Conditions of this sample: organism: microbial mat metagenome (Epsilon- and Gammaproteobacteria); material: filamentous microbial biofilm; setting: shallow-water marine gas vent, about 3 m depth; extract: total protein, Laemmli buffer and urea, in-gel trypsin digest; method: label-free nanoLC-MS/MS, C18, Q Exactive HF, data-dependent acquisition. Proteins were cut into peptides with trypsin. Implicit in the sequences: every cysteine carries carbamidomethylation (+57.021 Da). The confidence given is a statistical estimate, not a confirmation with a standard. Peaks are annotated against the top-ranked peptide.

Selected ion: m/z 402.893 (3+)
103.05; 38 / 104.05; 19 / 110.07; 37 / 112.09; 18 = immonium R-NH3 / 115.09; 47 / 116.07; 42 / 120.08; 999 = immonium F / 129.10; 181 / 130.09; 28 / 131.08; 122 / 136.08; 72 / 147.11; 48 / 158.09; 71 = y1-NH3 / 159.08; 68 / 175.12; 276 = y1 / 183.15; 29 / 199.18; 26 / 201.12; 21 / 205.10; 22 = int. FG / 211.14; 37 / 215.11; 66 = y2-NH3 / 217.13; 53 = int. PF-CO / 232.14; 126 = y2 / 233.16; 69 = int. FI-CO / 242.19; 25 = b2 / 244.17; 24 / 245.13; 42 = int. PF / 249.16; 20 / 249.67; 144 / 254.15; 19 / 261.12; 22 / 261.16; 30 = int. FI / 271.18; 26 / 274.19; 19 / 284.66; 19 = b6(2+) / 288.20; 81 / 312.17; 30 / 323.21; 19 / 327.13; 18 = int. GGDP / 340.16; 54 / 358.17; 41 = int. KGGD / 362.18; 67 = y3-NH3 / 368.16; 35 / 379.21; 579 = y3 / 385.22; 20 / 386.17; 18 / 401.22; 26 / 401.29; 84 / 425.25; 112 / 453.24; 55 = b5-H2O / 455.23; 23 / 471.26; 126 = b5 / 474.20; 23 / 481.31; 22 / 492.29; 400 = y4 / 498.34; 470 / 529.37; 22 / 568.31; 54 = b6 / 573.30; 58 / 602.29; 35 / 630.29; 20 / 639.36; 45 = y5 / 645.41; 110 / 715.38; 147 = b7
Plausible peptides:
- LKGGDPFIFGR - firm
Modified residues: none
Molecular formula: C57H87N15O14
Matched intensity: 59%
Cleavages seen: 7 of 10
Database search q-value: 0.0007
Observed mass: 1205.657 Da
Stretches of unproven order: L1-K2, G3-D5